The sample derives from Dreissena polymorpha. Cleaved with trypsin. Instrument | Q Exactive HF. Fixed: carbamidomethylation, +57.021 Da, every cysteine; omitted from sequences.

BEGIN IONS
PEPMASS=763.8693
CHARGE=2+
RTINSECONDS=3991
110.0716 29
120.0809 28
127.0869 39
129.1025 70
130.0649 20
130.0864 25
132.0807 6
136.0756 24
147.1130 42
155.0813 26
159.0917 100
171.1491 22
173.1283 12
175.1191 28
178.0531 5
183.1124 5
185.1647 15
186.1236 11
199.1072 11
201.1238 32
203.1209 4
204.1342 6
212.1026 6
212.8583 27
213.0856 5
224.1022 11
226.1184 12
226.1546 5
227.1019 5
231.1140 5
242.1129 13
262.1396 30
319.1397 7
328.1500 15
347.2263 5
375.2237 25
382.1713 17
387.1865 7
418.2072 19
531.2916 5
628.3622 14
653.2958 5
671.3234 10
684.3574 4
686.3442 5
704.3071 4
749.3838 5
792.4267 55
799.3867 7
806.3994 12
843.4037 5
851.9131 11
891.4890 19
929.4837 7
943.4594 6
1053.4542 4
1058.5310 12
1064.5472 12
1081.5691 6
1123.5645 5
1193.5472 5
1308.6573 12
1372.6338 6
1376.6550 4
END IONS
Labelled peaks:
120.08	imm. F
127.09	a2
129.10	y1-H2O
130.09	y1-NH3
147.11	y1
155.08	b2
159.09	imm. W
224.10	b3-H2O
242.11	b3
262.14	y2
319.14	int. GFN
375.22	y3
382.17	b5-CH4SO
418.21	int. VGFN
792.43	y7
891.49	y8
1053.45	b10
1064.55	y9-NH3
1081.57	y9
1308.66	y12-CH4SO
Candidates, best first: {"GPSGM(+15.99)W(+3.99)VGFNVIDK": "strong, 90%"}
Precursor mass error: +0.3 ppm
Matched intensity: 55%
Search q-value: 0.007